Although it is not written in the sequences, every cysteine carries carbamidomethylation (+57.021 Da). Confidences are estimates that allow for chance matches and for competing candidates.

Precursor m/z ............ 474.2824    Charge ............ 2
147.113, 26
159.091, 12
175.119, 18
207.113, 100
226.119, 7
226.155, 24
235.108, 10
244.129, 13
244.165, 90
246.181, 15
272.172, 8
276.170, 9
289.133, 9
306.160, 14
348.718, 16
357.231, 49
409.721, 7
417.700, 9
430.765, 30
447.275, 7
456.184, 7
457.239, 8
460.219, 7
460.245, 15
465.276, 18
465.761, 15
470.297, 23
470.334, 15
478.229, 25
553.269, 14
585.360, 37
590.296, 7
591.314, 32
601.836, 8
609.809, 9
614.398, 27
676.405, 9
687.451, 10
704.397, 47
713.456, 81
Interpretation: SFKDILPK (confidence 0.99)
Modifications: none
Elemental formula: C45H74N10O12
Monoisotopic mass: 946.5488 Da
Mass error: +1.6 ppm
Intensity explained: 75%
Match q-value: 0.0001
Explained peaks: 147.113 [y1], 207.113 [a2], 226.155 [y2-H2O], 235.108 [b2], 244.129 [int. KD], 244.165 [y2], 276.170 [int. FK], 348.718 [y6-NH3++], 357.231 [y6++], 430.765 [y7++], 460.219 [b4-H2O], 465.276 [p-H2O++], 470.297 [int. KDIL], 470.334 [y4], 478.229 [b4], 585.360 [y5], 591.314 [b5], 676.405 [a6], 704.397 [b6], 713.456 [y6]

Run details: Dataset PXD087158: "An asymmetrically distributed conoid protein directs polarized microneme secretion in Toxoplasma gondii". Species sampled: Toxoplasma gondii ME49. Sample conditions: extract: streptavidin enrichment of biotinylated proteins, in-gel tryptic digest. The protein sample was treated with trypsin for digestion.